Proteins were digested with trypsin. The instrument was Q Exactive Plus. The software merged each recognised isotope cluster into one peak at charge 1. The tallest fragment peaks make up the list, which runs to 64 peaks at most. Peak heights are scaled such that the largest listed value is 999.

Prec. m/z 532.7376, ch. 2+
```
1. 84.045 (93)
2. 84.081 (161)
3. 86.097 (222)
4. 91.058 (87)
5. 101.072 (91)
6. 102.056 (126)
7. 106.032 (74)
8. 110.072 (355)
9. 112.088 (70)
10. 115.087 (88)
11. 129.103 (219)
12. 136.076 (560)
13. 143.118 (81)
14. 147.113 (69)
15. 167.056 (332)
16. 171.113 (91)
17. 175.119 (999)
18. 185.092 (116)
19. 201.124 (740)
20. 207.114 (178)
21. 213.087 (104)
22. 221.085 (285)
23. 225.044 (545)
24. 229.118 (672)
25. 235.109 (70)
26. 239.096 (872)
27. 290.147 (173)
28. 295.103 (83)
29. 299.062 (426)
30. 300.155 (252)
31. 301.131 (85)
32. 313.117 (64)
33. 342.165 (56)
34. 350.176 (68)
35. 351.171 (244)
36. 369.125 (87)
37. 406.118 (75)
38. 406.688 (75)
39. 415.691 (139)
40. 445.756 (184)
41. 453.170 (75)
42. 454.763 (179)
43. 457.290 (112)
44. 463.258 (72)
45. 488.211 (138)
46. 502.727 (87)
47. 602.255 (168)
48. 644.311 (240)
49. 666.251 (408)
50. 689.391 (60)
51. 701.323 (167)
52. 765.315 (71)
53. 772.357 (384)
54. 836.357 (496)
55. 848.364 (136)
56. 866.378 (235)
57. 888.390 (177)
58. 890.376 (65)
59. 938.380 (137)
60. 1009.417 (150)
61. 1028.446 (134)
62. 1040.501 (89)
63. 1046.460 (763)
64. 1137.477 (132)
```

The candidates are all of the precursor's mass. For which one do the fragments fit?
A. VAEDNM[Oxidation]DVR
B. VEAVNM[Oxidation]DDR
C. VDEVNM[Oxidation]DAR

Final answer: B, VEAVNM[Oxidation]DDR. For the b and y ions, the match counts are 4 for A, 7 for B and 1 for C.

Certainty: 0.99
Peak assignments: y1 at 175.119; a2 at 201.124; b2 at 229.118; y7 at 836.357; y5 at 666.251; y7-CH4SO at 772.357; b3 at 300.155; y2 at 290.147; y5-CH4SO at 602.255; y6-CH4SO at 701.323; y4-CH4SO at 488.211; E immonium at 102.056; E-H2O immonium at 84.045; y6 at 765.315; R-NH3 immonium at 112.088